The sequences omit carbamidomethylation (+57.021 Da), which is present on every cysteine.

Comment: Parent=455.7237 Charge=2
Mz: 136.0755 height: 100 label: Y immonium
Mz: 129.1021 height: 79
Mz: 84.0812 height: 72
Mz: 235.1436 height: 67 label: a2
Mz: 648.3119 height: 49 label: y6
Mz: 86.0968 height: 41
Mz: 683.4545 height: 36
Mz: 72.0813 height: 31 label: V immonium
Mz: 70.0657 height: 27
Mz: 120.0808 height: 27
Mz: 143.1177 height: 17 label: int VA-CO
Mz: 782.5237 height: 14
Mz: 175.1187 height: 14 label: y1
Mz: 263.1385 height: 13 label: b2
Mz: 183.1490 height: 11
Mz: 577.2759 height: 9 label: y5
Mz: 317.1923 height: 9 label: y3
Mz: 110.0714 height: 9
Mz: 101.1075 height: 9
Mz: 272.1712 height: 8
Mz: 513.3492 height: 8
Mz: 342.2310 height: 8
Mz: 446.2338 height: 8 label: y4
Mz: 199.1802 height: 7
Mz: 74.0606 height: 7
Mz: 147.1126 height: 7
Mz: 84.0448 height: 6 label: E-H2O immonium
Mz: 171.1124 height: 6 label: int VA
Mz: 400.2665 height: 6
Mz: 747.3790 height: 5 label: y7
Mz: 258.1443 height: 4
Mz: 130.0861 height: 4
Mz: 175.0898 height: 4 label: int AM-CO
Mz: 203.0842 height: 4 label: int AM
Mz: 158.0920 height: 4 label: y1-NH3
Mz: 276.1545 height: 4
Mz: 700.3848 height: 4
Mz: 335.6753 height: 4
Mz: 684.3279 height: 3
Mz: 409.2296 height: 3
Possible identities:
#1 YVAMEAAR (prob. 90%)
Molecular formula: C39H63N11O12S
Theoretical neutral mass: 909.4378 Da
Mass error: -5.5 ppm
Matched intensity: 46%
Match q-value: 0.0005
Taxon: Coprothermobacter proteolyticus
Residues whose order the peaks leave open: none
Probable co-eluting peptide: KVGLIKPR [z=2] - y2 272.17, y3 400.27, y4 513.35, y6 683.45, y7 782.52

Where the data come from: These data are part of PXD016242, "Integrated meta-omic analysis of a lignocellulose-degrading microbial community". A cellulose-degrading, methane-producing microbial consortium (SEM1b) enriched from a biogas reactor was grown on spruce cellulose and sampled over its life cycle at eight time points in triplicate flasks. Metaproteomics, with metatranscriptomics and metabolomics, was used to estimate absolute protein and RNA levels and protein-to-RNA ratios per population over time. Experimental condition: organism: SEM1b microbial consortium (Ruminiclostridium thermocellum, Coprothermobacter proteolyticus, Methanothermobacter thermautotrophicus and others); material: cells from culture; medium: spruce cellulose medium; time: 18 h. enzyme=trypsin. The instrument in this experiment was Q Exactive; ions were fragmented by HCD.